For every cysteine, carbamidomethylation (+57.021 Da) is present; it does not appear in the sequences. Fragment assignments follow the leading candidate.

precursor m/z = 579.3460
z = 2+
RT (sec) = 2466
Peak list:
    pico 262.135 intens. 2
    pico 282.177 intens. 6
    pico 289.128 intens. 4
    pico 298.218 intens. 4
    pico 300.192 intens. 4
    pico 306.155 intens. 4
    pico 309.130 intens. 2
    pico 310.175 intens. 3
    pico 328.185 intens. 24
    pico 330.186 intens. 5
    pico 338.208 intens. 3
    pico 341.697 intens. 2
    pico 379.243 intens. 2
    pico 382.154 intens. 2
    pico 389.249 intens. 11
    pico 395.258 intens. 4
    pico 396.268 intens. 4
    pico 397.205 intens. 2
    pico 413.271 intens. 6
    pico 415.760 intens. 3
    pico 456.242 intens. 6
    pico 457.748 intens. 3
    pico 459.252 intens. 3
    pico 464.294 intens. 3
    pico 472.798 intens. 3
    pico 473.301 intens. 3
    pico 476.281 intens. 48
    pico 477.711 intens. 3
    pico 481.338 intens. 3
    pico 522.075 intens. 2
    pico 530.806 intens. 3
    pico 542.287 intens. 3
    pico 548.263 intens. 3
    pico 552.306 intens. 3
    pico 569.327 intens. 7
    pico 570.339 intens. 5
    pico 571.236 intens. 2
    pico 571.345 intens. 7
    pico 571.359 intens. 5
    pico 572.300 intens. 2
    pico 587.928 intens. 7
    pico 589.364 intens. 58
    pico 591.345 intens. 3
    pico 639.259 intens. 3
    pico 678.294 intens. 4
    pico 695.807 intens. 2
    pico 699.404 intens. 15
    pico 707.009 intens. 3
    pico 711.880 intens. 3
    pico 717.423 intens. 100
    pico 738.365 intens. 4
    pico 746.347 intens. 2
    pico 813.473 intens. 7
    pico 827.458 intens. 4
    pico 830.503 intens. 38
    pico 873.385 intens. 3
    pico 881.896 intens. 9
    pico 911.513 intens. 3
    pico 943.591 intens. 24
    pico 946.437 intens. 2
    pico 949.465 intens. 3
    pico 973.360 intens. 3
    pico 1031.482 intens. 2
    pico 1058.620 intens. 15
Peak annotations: y3 (389.249) | y4 (476.281) | y5 (589.364) | y6 (717.423) | y7 (830.503) | y7^2 (415.760) | y8 (943.591) | y9 (1058.620) | b3 (328.185) | b5 (569.327) | y4-17 (459.252) | y5-18 (571.359) | y7-17 (813.473) | b3-18 (310.175) | b5-17 (552.306) | a3 (300.192) | precursor-18^2 (570.339)
Call: VDLLQLSITR
Confidence: very high
Theoretical neutral mass: 1156.6816 Da | Precursor error: -3.6 ppm | Explained intensity: 67% | Cleavages seen: 7 of 9 | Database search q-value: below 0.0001 | Organism: Caulobacter vibrioides | Stretches of unproven order: I8-R10

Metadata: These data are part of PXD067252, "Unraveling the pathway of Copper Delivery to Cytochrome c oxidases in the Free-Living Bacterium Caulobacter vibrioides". Sample: Caulobacter vibrioides NA1000. Experimental condition: strain: NA1000; material: whole cells. enzyme=trypsin. Mass spectrometer used: timsTOF Pro.